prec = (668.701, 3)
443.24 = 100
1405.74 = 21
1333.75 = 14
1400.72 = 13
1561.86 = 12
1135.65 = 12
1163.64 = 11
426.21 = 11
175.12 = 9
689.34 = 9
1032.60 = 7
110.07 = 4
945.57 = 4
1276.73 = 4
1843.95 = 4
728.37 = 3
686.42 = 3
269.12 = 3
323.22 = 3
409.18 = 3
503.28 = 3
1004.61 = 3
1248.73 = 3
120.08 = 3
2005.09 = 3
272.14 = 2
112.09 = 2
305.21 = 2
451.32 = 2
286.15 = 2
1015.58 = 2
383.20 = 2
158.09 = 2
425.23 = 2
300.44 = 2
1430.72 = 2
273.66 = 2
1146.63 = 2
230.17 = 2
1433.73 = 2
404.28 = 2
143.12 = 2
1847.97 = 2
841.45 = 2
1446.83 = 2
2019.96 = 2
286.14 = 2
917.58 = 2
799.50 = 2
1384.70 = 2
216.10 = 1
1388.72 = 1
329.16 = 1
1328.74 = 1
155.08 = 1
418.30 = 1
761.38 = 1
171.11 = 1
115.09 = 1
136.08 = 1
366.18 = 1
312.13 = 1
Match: [TMTpro]-IRELESMIGIDPGNR
P(correct): 99%
Alternatives: none in contention
PTMs: a TMTpro tag on the N-terminus
Monoisotopic mass: 2003.0794 Da
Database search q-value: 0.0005
Source protein: D-glutamate cyclase, mitochondrial (DGLUCY, Q7Z3D6)
Position in protein: 295-309
Observed mass: 2003.081 Da
Ions assigned: [(112.09, "Imm-R-17"), (143.12, "IG-28 internal"), (155.08, "PG internal"), (158.09, "y1-17"), (171.11, "IG internal"), (175.12, "y1"), (269.12, "PGN internal"), (272.14, "y2-17"), (286.15, "RE internal"), (305.21, "whole tag"), (329.16, "y3-17"), (418.30, "b1"), (425.23, "y4-18"), (426.21, "y4-17"), (443.24, "y4"), (686.42, "b3-17"), (728.37, "y7"), (799.50, "b4-17"), (841.45, "y8"), (917.58, "a5"), (945.57, "b5"), (1004.61, "a6"), (1015.58, "b6-17"), (1032.60, "b6"), (1135.65, "a7"), (1146.63, "b7-17"), (1163.64, "b7"), (1248.73, "a8"), (1276.73, "b8"), (1333.75, "b9"), (1446.83, "b10"), (1561.86, "b11")]

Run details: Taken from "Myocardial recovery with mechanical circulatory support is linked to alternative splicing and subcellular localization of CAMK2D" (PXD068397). organism=Homo sapiens. Protease: trypsin. Instrument | Q Exactive HF-X. Where isotope peaks gave a fragment's charge, it was converted to its singly charged m/z.